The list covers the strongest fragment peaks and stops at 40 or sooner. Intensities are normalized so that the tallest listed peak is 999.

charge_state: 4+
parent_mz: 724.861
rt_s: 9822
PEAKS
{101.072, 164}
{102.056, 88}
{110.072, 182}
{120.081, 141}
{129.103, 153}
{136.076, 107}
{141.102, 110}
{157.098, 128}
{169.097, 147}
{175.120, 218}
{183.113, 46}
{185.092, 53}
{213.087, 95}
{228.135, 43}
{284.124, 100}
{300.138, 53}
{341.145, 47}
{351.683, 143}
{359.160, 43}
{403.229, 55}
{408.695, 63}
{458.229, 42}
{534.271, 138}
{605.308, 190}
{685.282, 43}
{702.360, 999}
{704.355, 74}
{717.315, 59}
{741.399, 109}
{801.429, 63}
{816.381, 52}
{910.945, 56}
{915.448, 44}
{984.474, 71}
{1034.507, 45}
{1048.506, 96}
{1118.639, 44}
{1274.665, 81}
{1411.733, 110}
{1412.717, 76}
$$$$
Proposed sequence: MRHYEVVFIVHPDQSEQVPAMVER, firm
Monoisotopic mass: 2895.4160 Da | Bonds covered: 12 of 23 | Protein match: Small ribosomal subunit protein bS6 (rpsF, Q7WL35) | Protein positions: 1-24 | Neutral mass: 2895.415 Da | Residues whose order the peaks leave open: M1-E5, F8-V10, P12-E16, V22-E23
What each peak is:
imm(Q) 101.072
imm(E) 102.056
imm(H) 110.072
imm(F) 120.081
imm(Y) 136.076
int. PA-CO 141.102
int. PA 169.097
y1 175.120
int. PD-CO 185.092
int. PD 213.087
int. QV 228.135
int. PAM 300.138
int. PDQ 341.145
y6++ 351.683
b5++ 359.160
y3 403.229
b6++ 408.695
b7++ 458.229
y4 534.271
y5 605.308
int. PDQSEQ 685.282
y6 702.360
b5 717.315
y7 801.429
b6 816.381
b15-H2O++ 910.945
b7 915.448
b16++ 984.474
b17++ 1048.506
b10 1274.665
b11 1411.733

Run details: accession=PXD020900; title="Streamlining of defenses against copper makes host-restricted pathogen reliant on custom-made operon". Species of origin: Bordetella bronchiseptica. The sample: material: cells; medium: Stainer-Scholte medium. Cleavage enzyme: trypsin. The instrument in this experiment was Q Exactive.